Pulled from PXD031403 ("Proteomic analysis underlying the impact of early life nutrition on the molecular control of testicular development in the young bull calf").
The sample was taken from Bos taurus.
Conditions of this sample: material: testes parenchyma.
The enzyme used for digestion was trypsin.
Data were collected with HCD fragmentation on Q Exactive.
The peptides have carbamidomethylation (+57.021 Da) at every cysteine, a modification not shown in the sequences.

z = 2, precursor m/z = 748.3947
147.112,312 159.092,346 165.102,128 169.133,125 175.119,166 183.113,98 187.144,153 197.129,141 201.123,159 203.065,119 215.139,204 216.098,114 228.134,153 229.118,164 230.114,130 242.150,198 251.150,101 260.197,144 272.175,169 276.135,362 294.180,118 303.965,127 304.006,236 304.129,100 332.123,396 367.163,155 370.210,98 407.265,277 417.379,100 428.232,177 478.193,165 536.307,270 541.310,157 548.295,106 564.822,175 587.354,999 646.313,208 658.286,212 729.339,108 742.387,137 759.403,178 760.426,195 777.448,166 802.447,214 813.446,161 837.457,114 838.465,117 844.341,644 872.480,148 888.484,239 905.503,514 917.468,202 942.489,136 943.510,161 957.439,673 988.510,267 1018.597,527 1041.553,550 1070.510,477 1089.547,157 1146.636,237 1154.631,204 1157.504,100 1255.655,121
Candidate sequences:
  DSFQLQQIEFLK (0.99)
Chemical formula: C69H106N16O21; Monoisotopic mass: 1494.7718 Da; Precursor error: +2.0 ppm; Bonds covered: 9 of 11; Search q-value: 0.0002; Protein: Double-stranded RNA-specific adenosine deaminase (ADAR, A0AAA9S255); Taxon: Bos taurus; Observed mass: 1494.775 Da; Residues the ladder does not order: D1-S2, Q7-I8
Peak assignments:
y1	147.112
b2	203.065
y2	260.197
b3-18	332.123
int QLQ	370.210
y3	407.265
b4	478.193
y4	536.307
y9-18(2+)	564.822
y6-17	760.426
y6	777.448
y7-17	888.484
y7	905.503
y8	1018.597
y9	1146.636
Probable co-eluting peptide: VSLERLDLDLTADSQPPVFK/3 at m/z 748.40, with y2 294.180, y5 587.354, y7 802.447, b7 813.446, y8 917.468, y9 988.510, b9 1041.553, b10 1154.631